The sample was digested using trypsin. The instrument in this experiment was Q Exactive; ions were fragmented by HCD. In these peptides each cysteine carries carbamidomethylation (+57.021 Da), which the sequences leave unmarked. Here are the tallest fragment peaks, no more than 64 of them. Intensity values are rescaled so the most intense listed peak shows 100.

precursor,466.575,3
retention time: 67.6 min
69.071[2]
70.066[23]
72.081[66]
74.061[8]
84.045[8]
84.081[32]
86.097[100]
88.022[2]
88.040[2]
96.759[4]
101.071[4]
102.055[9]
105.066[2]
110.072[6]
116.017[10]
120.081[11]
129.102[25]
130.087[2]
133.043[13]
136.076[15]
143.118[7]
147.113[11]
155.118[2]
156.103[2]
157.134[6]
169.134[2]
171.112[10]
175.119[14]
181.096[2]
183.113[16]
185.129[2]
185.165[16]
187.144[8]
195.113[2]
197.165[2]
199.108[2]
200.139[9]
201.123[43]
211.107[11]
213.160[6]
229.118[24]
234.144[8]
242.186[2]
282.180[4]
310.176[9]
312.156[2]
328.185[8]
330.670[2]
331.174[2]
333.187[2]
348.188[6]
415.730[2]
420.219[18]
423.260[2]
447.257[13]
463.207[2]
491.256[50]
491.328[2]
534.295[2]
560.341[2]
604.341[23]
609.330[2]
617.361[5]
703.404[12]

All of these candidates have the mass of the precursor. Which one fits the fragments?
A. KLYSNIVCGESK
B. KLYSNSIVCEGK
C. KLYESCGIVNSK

The peptide is KLYESCGIVNSK (C).

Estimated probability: 99%
Fragment assignments: 72.08 (Imm-V); 74.06 (y1^2+); 84.05 (Imm-E-H2O); 84.08 (Imm-K-NH3); 86.10 (Imm-L/I); 102.06 (Imm-E); 129.10 (y1-H2O); 130.09 (y1-NH3); 133.04 (Imm-C(cam)); 136.08 (Imm-Y); 147.11 (y1); 234.14 (y2); 242.19 (b2); 348.19 (y3); 447.26 (y4); 534.30 (b4); 560.34 (y5); 617.36 (y6)